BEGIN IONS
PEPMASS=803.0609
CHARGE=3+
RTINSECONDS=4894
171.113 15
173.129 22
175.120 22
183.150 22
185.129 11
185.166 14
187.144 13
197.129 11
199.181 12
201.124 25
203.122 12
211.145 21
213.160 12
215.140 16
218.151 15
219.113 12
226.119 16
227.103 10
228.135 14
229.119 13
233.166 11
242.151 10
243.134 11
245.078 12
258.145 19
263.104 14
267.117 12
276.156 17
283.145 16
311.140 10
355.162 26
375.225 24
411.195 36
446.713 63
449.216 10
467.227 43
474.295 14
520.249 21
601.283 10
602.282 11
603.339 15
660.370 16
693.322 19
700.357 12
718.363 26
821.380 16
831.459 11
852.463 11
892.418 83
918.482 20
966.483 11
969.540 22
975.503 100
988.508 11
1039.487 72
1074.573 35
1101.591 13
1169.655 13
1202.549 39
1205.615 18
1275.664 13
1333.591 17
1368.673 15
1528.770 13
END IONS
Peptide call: no confident match

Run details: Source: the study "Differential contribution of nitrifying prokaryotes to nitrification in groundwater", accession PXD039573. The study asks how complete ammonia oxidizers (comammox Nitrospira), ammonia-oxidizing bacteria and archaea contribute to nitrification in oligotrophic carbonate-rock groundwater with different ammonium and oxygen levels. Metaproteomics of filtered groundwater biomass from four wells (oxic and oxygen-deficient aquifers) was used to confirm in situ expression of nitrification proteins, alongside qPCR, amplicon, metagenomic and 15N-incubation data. Experimental condition: material: groundwater filter biomass (0.2 µm); setting: karstic carbonate rock aquifer groundwater; extract: phenol-chloroform protein extract, in-gel tryptic digest. Protease used: trypsin. Instrument and fragmentation method: Q Exactive HF, HCD.